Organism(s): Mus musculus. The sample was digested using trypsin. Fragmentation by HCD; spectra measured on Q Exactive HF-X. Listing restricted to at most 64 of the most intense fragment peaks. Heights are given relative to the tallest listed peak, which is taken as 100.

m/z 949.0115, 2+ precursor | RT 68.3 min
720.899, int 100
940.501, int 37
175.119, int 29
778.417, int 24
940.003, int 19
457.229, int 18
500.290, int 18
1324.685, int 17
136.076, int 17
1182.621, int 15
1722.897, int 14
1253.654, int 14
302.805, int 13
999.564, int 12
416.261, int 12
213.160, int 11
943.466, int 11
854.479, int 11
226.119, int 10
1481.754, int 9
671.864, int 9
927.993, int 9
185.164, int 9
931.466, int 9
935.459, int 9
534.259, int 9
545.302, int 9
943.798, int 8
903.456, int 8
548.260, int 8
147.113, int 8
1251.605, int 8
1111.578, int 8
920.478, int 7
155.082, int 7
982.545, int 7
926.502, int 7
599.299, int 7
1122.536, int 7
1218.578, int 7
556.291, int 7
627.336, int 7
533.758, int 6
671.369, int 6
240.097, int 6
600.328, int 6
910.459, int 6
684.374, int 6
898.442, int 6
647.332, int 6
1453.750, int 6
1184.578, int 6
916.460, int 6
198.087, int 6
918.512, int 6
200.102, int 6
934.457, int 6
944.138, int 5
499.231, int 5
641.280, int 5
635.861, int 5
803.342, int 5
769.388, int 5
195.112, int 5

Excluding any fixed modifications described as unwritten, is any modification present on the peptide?
None.

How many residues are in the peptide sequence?
The peptide is 17 residues long.

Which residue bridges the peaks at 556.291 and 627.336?
Subtraction gives 71.045, which matches the residue mass of alanine (A) (71.037).

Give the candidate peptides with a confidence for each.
{"VLEDVAAAEQGLRELQR": "confident, 99%"}

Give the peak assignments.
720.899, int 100 y13++
940.501, int 37 precursor-NH3++
175.119, int 29 y1
778.417, int 24 y14++
940.003, int 19 precursor-H2O++
457.229, int 18 b4
500.290, int 18 y8++
1324.685, int 17 y12-NH3
136.076, int 17 ?
1182.621, int 15 y10-NH3
1722.897, int 14 b16
1253.654, int 14 y11-NH3
302.805, int 13 ?
999.564, int 12 y8
416.261, int 12 y3
213.160, int 11 b2
943.466, int 11 ?
854.479, int 11 y7-NH3
226.119, int 10 ?
1481.754, int 9 b14
671.864, int 9 y12++ isotope
927.993, int 9 ?
185.164, int 9 a2
931.466, int 9 ?
935.459, int 9 ?
534.259, int 9 ?
545.302, int 9 y4
943.798, int 8 ?
903.456, int 8 ?
548.260, int 8 ?
147.113, int 8 ?
1251.605, int 8 ?
1111.578, int 8 y9-NH3
920.478, int 7 ?
155.082, int 7 ?
982.545, int 7 y8-NH3
926.502, int 7 ?
599.299, int 7 ?
1122.536, int 7 ?
1218.578, int 7 ?
556.291, int 7 b5
627.336, int 7 b6
533.758, int 6 ?
671.369, int 6 y12++
240.097, int 6 ?
600.328, int 6 y10++
910.459, int 6 ?
684.374, int 6 y5-NH3
898.442, int 6 b9
647.332, int 6 ?
1453.750, int 6 ?
1184.578, int 6 ?
916.460, int 6 ?
198.087, int 6 ?
918.512, int 6 ?
200.102, int 6 ?
934.457, int 6 ?
944.138, int 5 ?
499.231, int 5 ?
641.280, int 5 ?
635.861, int 5 ?
803.342, int 5 ?
769.388, int 5 ?
195.112, int 5 ?

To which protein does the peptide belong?
Death-associated protein kinase 3 (Dapk3, O54784), residues 323 to 339.

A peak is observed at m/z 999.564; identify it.
You are looking at y8 at m/z 999.564, which corresponds to the last 8 residues (QGLRELQR), charge 1+.

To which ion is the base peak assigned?
What appears at m/z 720.899 is y13++, namely the last 13 residues (VAAAEQGLRELQR), charge 2+.